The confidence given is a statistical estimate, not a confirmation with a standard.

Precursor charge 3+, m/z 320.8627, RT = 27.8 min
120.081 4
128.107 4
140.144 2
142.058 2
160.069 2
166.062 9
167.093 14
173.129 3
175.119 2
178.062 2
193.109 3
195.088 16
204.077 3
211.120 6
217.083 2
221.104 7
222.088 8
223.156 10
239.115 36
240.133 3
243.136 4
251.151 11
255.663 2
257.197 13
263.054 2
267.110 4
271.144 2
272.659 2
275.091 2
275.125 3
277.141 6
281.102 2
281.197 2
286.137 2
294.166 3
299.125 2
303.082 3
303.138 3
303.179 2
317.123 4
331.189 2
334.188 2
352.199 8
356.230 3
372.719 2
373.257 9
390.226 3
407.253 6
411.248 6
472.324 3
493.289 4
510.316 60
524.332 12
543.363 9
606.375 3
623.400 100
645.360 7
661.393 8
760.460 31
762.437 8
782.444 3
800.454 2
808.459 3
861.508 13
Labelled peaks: {"373.257": "y3 +RVV", "510.316": "y4 +H", "255.663": "y4 2+", "623.400": "y5 +L", "760.460": "y6 +H", "861.508": "y7 +T", "372.719": "b6 2+", "356.230": "y3-NH3", "493.289": "y4-NH3", "606.375": "y5-NH3", "173.129": "a2", "211.120": "int(TH-CO)", "221.104": "int(TH-H2O)", "223.156": "int(HL-CO)", "239.115": "int(TH)", "251.151": "int(HL)", "294.166": "int(HR)", "334.188": "int(THL-H2O)", "352.199": "int(THL)", "407.253": "int(LHR)"}
Candidate peptides:
#1 VTHLHRVV [99%]
Modified residues: none
Calculated mass: 959.5665 Da
Matched intensity: 62%
Backbone bonds with an ion: 6 of 7
Source protein: Class E basic helix-loop-helix protein 40 (BHLHE40, O14503)
Residues: 172-179
Species: Homo sapiens

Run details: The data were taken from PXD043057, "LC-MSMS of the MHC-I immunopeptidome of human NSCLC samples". Material from Homo sapiens was analysed. Sample conditions: material: lung tumor tissue; clinical group: non-small cell lung carcinoma; extract: MHC class I immunoprecipitation (W6/32), eluted peptides. Keep in mind that nobody digested this sample with a protease before measuring it. The mass spectrometer used for acquisition was orbitrap.